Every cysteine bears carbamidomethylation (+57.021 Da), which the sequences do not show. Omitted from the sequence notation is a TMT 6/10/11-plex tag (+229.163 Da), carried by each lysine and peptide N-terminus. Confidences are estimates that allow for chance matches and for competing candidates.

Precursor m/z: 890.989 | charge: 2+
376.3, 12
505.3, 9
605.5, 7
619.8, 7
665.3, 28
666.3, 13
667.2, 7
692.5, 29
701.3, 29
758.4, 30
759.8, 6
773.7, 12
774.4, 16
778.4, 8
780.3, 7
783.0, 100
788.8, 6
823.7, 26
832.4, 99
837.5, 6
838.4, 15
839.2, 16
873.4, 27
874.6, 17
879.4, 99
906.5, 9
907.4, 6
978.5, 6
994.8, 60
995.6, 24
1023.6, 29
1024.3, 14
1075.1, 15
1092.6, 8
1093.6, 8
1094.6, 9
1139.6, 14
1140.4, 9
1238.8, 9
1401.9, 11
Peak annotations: y6 or b5 = 758.4 | b6-H2O = 837.5 | b6-NH3 = 838.4 | y9 or b8 = 1023.6 | b10 or y11 = 1238.8 | b11 = 1401.9
Peptide candidates: {"LTVNTPPANTYYVV": 0.80}
Neutral mass: 1779.963 Da

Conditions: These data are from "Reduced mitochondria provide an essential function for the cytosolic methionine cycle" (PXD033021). Organism(s): Paratrimastix pyriformis. Proteins were cut into peptides with trypsin. Acquisition details: instrument Orbitrap Fusion, fragmentation CID. The fragment scans are low resolution (about ±0.5 m/z).